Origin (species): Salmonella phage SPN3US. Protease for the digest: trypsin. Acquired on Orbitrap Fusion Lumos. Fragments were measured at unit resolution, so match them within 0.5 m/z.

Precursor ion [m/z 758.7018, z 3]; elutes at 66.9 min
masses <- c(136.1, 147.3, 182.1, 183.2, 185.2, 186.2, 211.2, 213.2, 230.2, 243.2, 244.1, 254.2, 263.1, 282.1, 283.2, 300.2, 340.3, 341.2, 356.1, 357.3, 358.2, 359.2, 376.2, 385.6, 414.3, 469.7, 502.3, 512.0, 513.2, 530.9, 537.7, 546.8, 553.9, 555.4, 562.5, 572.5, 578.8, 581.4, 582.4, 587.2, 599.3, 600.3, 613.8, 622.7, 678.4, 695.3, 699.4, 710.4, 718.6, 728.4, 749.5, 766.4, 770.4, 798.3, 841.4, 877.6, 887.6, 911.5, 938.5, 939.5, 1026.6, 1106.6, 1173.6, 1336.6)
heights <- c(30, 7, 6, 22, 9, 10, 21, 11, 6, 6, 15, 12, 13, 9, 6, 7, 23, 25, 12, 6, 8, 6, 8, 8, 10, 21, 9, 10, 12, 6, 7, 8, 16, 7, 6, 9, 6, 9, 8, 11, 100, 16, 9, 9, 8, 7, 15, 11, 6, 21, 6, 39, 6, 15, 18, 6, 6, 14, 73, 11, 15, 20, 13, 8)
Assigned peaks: 136.1 imm. Y, 147.3 y1, 186.2 b2, 244.1 y2, 300.2 y6++, 340.3 y3-H2O, 341.2 y3-NH3, 358.2 y3, 502.3 y5, 581.4 y6-H2O, 587.2 b10++, 599.3 y6, 699.4 b6, 710.4 y7-H2O, 728.4 y7, 770.4 a7, 798.3 b7, 841.4 y8, 911.5 b8, 938.5 y9, 939.5 y9 isotope, 1026.6 b9, 1173.6 b10, 1336.6 b11
Suggested sequence: GQYGH[Carbamidomethyl]VVIDM[Oxidation]YPLEPGSNPK
How sure: 70%